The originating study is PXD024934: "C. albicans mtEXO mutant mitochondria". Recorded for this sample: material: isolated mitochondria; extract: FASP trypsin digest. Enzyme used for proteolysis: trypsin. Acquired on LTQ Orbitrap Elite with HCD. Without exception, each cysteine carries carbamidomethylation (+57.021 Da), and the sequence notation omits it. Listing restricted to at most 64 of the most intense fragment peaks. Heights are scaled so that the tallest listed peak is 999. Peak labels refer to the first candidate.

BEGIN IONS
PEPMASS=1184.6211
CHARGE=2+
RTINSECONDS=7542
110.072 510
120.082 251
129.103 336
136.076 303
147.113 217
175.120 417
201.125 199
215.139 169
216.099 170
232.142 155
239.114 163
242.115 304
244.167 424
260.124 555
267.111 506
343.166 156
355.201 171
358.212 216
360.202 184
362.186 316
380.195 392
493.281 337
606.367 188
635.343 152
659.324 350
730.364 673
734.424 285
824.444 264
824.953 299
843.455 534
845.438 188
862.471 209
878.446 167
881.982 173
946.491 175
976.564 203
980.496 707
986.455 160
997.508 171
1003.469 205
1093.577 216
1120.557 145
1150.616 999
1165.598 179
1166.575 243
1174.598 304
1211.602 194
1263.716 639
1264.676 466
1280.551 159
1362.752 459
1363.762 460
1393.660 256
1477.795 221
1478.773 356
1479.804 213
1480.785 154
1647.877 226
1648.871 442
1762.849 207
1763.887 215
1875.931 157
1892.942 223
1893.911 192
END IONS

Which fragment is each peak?
y1 (147.113); y2 (244.167); y3 (358.212); y11 (1280.551); y12 (1393.660); y15 (1762.849); y16 (1875.931); b2 (267.111); b3 (380.195); b4 (493.281); b5 (606.367); b6 (734.424); b7 (862.471); y1-H2O (129.103); b3-H2O (362.186); b7-NH3 (845.438); b17-NH3^2 (997.508); a2 (239.114); imm H (110.072); imm Y (136.076)

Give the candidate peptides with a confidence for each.
HELILQQILNSNDESYINPK
How sure: firm
Probable second peptide in the scan: TGTLTEDGLDVLGLHLANNAQGR, charge 2, m/z 1183.12; its peaks: y1 (175.120); y2 (232.142); b3 (260.124); y3 (360.202); y6 (659.324); y7 (730.364); b10 (1003.469); y11 (1150.616); y14 (1477.795)